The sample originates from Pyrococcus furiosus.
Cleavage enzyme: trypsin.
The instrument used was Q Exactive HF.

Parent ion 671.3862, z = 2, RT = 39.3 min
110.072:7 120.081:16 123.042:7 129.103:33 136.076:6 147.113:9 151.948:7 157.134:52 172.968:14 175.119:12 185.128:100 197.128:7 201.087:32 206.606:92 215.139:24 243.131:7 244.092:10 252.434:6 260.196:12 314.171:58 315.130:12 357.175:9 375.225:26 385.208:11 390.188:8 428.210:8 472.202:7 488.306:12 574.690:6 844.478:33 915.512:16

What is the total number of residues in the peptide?
Residue count: 13.

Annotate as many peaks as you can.
129.103 [y1-H2O], 147.113 [y1], 157.134 [a2], 185.128 [b2], 201.087 [int AE], 244.092 [int GGE], 260.196 [y2], 314.171 [b3], 315.130 [int AGGE], 357.175 [int GGEI], 375.225 [y3], 385.208 [int AELA], 488.306 [y4], 844.478 [y8], 915.512 [y9]

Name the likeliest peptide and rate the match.
IAELAGGEIIDLK
Conf.: 99%
Not ruled out: nothing close

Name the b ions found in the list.
b2 and b3.

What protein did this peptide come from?
Amidohydrolase (PFDSM3638_04215, A0A5C0XQI6), residues 75 to 87.

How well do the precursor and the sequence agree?
The m/z calculates to 671.3848, so the error is +2.0 ppm.

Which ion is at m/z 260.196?
m/z 260.196, ion y2, the last 2 residues (LK), charge 1+.